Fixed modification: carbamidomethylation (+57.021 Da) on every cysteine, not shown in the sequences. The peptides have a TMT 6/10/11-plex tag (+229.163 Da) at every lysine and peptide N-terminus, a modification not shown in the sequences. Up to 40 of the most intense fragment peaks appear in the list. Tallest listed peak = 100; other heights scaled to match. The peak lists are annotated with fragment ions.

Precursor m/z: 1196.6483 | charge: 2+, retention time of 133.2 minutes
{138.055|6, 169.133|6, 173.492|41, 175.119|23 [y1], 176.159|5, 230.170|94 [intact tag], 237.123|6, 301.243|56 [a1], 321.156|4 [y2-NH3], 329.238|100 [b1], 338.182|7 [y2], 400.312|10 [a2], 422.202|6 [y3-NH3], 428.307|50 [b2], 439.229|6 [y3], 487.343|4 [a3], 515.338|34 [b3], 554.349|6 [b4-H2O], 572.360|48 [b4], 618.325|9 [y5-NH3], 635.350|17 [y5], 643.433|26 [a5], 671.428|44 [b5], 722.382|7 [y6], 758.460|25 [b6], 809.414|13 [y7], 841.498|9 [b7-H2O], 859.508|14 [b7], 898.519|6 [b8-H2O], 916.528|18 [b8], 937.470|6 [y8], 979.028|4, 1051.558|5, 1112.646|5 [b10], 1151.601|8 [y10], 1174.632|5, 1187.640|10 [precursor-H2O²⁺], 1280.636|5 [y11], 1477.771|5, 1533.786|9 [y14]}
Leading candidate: VVSGVSTGPVETLQSSPVTYR
Assignment confidence: very strong
Elemental formula: C102[13C]4H175N26[15N]O35 | Theoretical neutral mass: 2391.2848 Da | Cleavages seen: 17 of 20 | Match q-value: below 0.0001

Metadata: The sample derives from Sus scrofa domesticus. The sample: strain: Large White; material: myocardial tissue. Peptides were generated by digestion with trypsin. Fragmentation was carried out by HCD, with Orbitrap Fusion as the instrument.